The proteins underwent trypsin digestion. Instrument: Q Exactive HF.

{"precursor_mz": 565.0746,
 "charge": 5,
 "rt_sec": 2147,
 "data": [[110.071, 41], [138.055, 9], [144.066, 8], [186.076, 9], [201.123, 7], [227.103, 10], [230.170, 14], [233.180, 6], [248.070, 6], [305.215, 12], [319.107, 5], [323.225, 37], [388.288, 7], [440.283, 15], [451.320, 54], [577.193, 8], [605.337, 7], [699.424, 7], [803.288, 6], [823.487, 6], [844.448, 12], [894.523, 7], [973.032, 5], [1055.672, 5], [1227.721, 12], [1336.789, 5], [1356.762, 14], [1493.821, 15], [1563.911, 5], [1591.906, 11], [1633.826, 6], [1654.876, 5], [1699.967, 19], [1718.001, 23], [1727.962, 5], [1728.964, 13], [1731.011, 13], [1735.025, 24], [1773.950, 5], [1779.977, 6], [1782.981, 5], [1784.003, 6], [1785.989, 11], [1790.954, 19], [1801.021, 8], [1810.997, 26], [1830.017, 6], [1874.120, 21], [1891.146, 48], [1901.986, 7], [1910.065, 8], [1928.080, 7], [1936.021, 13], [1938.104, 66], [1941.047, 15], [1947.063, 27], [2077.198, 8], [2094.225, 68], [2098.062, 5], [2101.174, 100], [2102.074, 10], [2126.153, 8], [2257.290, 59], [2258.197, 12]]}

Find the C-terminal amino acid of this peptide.
Lysine [K].

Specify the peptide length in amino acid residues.
A total of 20 residues.

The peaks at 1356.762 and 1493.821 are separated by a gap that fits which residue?
The two peaks differ by 137.059; this matches histidine (H), residue mass 137.059.

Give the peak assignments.
immonium H 110.07; b2 248.07; intact tag 305.22; b3 319.11; y1 451.32; b5 577.19; b7 803.29; y4 1055.67; y6 1227.72; y7 1356.76; y8 1493.82; y11 1790.95; y12-H2O 1901.99

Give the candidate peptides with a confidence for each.
SC[+57.0215]AEEPEVEPEAHEGDGDK[+304.2071]K[+304.2071], probability 99%

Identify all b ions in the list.
b2, b3, b5 and b7.

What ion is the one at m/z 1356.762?
Ion: y7. m/z: 1356.762. Corresponds to the last 7 residues (EGDGDKK), charge 1+.

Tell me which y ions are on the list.
y1, y4, y6, y7, y8 and y11.

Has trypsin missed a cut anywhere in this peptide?
1 found, after K19.